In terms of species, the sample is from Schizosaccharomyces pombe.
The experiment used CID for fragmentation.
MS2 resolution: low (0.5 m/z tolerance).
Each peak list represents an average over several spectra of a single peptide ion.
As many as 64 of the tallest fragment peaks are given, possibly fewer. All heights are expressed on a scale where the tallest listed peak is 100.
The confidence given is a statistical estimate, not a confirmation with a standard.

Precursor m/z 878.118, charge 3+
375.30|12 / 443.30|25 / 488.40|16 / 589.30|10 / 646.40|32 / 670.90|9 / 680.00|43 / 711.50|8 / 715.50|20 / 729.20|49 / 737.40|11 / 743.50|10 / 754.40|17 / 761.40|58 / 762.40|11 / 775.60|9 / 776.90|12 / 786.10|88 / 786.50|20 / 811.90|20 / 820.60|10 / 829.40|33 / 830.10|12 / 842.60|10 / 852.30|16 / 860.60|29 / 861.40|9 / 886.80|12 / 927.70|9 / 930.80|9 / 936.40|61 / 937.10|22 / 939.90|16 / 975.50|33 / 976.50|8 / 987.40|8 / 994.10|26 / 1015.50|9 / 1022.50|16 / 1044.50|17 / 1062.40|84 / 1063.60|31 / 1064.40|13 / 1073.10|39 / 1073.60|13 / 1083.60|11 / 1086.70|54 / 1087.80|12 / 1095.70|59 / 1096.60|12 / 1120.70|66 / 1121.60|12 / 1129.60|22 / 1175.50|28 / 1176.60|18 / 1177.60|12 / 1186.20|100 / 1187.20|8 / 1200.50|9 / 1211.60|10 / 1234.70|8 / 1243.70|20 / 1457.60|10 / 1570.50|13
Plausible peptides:
#1 TNNLPTLDTLQM[Oxidation]VISDVDGTLLDK 0.99
Molecular formula: C112H190N28O42S
Explained intensity: 83%
Species: Schizosaccharomyces pombe
Peaks accounted for:
ion	m/z
y3	375.30
b4	443.30
y4	488.40
y5	589.30
y6	646.40
b12-H2O(2+)	670.90
b12(2+)	680.00
y13(2+)	711.50
b13(2+)	729.20
b7-NH3	737.40
b7	754.40
y7	761.40
y7 M+1	762.40
y14(2+)	775.60
b14-H2O(2+)	776.90
b14(2+)	786.10
b15-H2O(2+)	820.60
b15(2+)	829.40
y8	860.60
y8 M+1	861.40
b16(2+)	886.80
b17-H2O(2+)	927.70
b17(2+)	936.40
y17(2+)	939.90
y9	975.50
y9 M+1	976.50
b18(2+)	994.10
b19(2+)	1022.50
y10-H2O	1044.50
y10	1062.40
y10 M+1	1063.60
b20(2+)	1073.10
b10	1083.60
y20-H2O(2+)	1086.70
y20(2+)	1095.70
b21-H2O(2+)	1120.70
b21(2+)	1129.60
y11	1175.50
y11 M+1	1176.60
b22(2+)	1186.20
b11	1211.60
b23-H2O(2+)	1234.70
b23(2+)	1243.70
b13	1457.60